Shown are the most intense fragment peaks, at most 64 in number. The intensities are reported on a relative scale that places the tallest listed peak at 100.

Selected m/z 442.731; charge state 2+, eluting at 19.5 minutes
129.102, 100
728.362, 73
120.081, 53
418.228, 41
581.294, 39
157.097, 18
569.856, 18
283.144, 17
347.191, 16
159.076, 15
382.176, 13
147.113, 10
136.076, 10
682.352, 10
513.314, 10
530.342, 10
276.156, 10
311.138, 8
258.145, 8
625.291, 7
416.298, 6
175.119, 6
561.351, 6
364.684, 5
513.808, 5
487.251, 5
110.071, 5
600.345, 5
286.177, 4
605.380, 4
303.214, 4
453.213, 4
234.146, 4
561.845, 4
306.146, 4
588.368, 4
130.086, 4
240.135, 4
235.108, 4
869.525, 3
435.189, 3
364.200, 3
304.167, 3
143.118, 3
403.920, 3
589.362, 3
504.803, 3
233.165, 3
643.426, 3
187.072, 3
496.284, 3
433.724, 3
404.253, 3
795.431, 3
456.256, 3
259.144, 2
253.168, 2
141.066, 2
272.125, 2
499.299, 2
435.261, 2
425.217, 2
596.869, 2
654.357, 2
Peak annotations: 147.113 is y1 | 276.156 is y2 | 347.191 is y3 | 418.228 is y4 | 581.294 is y5 | 728.362 is y6 | 364.684 is y6²⁺ | 157.097 is b2 | 304.167 is b3 | 130.086 is y1-NH3 | 258.145 is y2-H2O | 129.102 is a2 | 433.724 is prec-H2O²⁺ | 235.108 is internal YA | 272.125 is internal AAE | 283.144 is internal FY-CO | 306.146 is internal YAA | 311.138 is internal FY | 382.176 is internal FYA | 435.189 is internal YAAE | 453.213 is internal FYAA | 120.081 is imm F | 136.076 is imm Y
Matches:
1) GVFYAAEK	confident
Modifications: none; Elemental formula: C42H61N9O12; Monoisotopic mass: 883.4440 Da; Explained intensity: 70%; Backbone bonds with an ion: 6 of 7; Observed mass: 883.447 Da

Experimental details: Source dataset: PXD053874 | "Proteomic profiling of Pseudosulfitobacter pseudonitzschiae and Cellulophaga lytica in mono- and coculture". The study covers Cellulophaga lytica and Pseudosulfitobacter pseudonitzschiae. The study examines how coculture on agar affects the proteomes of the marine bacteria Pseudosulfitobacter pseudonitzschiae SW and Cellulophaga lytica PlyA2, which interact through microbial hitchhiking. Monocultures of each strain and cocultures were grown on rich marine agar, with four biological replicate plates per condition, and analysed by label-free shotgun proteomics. Conditions of this sample: material: cells from agar colonies; medium: RMAR agar (1.2% agar). The proteins underwent trypsin digestion. The mass spectrometer used was Orbitrap Exploris 480, with HCD as the fragmentation method.